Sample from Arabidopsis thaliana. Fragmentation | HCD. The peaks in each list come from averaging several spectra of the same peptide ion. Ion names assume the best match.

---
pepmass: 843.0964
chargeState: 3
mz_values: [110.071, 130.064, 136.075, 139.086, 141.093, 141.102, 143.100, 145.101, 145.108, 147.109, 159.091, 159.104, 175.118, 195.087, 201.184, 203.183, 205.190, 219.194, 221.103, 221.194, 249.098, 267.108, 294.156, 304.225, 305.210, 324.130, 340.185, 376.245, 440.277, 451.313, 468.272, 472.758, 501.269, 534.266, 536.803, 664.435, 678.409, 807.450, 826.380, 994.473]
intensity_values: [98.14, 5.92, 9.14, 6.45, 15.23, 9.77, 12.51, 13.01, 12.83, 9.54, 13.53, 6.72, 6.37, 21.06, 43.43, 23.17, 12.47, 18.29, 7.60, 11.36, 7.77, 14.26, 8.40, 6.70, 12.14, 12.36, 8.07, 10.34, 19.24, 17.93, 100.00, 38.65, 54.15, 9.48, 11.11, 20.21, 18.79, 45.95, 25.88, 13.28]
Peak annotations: 451.313 -> y1+, 468.272 -> b1+, 678.409 -> b3+, 807.450 -> b4+, 472.758 -> b5++, 501.269 -> b6++, 440.277 -> a1+, 195.087 -> internal HG, 249.098 -> internal EH-H2O, 267.108 -> internal EH, 294.156 -> internal HGV, 324.130 -> internal EHG, 340.185 -> internal PIE, 534.266 -> internal PIEHG, 110.071 -> imm. H, 136.075 -> imm. Y, 159.091 -> imm. W, 305.210 -> tag ion
Proposed peptide: [+304.2054]-YPIEHGVVSNWDDMEK[+304.2054]
Confidence in the match: 90%
Not ruled out: nothing close
Backbone bonds with an ion: 6 of 15